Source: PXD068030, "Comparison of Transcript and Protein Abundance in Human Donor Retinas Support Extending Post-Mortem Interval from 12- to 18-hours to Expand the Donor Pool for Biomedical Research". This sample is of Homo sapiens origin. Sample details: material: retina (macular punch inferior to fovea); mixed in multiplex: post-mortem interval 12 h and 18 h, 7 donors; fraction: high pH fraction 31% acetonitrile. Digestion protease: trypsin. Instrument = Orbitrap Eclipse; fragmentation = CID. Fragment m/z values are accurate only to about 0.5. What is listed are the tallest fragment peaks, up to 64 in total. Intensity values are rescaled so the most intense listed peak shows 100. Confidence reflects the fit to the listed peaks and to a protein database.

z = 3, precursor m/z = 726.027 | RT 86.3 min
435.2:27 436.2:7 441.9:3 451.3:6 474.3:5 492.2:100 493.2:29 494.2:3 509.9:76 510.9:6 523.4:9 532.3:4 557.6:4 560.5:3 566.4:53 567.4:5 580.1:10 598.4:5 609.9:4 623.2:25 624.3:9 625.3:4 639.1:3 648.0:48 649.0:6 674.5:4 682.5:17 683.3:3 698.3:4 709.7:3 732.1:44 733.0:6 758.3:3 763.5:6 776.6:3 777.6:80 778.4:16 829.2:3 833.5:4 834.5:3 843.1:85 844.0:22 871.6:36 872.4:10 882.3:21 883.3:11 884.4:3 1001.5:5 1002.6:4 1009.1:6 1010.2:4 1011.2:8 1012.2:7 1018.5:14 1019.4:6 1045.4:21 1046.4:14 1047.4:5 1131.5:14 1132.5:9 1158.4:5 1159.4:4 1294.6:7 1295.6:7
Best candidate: [TMTpro]-QVWDNALYC[Carbamidomethyl]VMGPYR (confidence 0.99)
Monoisotopic mass: 2175.0566 Da
Intensity explained: 75%
From protein: Synaptic vesicle glycoprotein 2B (SV2B, Q7L1I2)
Species: Homo sapiens
Peak annotations:
y3: 435.2
y4: 492.2
y5: 623.2
y7: 882.3
y7 2+: 441.9
y8: 1045.4
y8 2+: 523.4
y9: 1158.4
y9 2+: 580.1
b2: 532.3
b4: 833.5
b6: 1018.5
b6 2+: 509.9
b7: 1131.5
b7 2+: 566.4
b8: 1294.6
b8 2+: 648.0
b10 2+: 777.6
b11 2+: 843.1
b12 2+: 871.6
y3 13C: 436.2
y4 13C: 493.2
y5 13C: 624.3
y7 13C: 883.3
b6 13C: 1019.4
y8 13C: 1046.4
b7 13C: 1132.5
y9 13C: 1159.4
b8 13C: 1295.6